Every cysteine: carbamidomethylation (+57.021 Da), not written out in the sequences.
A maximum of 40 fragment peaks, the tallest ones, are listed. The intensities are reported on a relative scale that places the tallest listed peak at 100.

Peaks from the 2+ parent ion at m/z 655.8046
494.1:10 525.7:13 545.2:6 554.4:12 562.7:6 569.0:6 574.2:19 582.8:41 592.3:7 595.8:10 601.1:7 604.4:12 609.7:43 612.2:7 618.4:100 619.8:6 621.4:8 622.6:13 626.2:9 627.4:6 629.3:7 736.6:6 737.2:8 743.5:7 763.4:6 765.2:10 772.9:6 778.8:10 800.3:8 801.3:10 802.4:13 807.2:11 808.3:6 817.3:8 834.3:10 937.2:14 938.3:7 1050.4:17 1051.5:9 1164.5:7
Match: DASGYKWELNAG (confidence 0.99)
Explained intensity: 46% | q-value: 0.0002 | Protein: Threonine--tRNA ligase, cytoplasmic (ths1, P87144) | Location: 493-504 | Protein's organism: Schizosaccharomyces pombe | Precursor neutral mass: 1309.595 Da | Order not fixed by the main ion series: D1-A2, S3-Y5, K6-E8
Ion assignments:
817.3 → y(7)
562.7 → y(10)^2+
494.1 → b(5)
937.2 → b(8)
1050.4 → b(9)
525.7 → b(9)^2+
1164.5 → b(10)
582.8 → b(10)^2+
618.4 → b(11)^2+
800.3 → y(7)-NH3
938.3 → b(8) isotope
1051.5 → b(9) isotope

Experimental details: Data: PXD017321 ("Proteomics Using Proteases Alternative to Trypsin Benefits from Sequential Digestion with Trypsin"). The sample was prepared from Schizosaccharomyces pombe OY26. The sample: strain: oy26; material: whole cell lysate; extract: in-gel digest with AspN. Cleavage enzyme: Asp-N. Spectra were acquired by CID fragmentation; the instrument was LTQ Orbitrap Elite. Fragment tolerance: 0.5 m/z.